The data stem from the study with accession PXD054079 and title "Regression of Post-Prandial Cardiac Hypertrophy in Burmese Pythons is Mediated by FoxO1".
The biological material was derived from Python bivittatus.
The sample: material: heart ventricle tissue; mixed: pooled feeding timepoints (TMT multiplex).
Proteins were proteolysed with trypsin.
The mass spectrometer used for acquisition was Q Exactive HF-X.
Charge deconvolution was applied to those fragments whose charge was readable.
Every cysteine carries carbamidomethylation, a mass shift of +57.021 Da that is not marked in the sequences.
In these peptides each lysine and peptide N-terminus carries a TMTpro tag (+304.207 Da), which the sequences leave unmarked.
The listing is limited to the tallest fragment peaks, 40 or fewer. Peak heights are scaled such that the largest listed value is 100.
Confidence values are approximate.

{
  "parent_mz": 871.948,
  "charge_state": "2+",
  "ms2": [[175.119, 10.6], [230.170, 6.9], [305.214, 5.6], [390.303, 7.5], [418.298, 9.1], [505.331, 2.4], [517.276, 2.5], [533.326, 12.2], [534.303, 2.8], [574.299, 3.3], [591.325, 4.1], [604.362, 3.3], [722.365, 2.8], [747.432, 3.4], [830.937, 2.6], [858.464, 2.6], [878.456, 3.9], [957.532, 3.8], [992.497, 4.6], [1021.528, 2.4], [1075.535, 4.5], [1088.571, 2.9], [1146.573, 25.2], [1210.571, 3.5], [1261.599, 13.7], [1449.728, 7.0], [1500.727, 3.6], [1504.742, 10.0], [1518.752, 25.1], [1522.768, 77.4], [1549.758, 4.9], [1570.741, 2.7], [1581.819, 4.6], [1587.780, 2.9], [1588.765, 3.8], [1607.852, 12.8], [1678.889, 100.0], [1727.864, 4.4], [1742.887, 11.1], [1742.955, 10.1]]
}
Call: IDAM[Oxidation]NGVMGPYVR
Confidence: confident
PTMs: oxidation on M4
Formula: C69[13C]7H124N18[15N]2O22S2
Monoisotopic mass: 1741.8816 Da
Cleavages seen: 9 of 12
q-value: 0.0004
Stretches of unproven order: G6-V7, P10-V12
What each peak is:
| m/z | ion |
|---|---|
| 175.119 | y1 +R |
| 534.303 | y4 +PYV |
| 591.325 | y5 +G |
| 722.365 | y6 +M |
| 878.456 | y8 +GV |
| 992.497 | y9 +N |
| 1210.571 | y11 +AM[Oxidation] |
| 418.298 | b1 +I |
| 533.326 | b2 +D |
| 604.362 | b3 +A |
| 1021.528 | b7 |
| 517.276 | y4-NH3 |
| 574.299 | y5-NH3 |
| 1075.535 | y10-CH4SO |
| 1146.573 | y11-CH4SO |
| 1261.599 | y12-CH4SO |
| 858.464 | b6-CH4SO |
| 957.532 | b7-CH4SO |
| 1088.571 | b8-CH4SO |
| 390.303 | a1 |
| 505.331 | a2 |
| 1742.887 | prec |
| 305.214 | cleaved tag |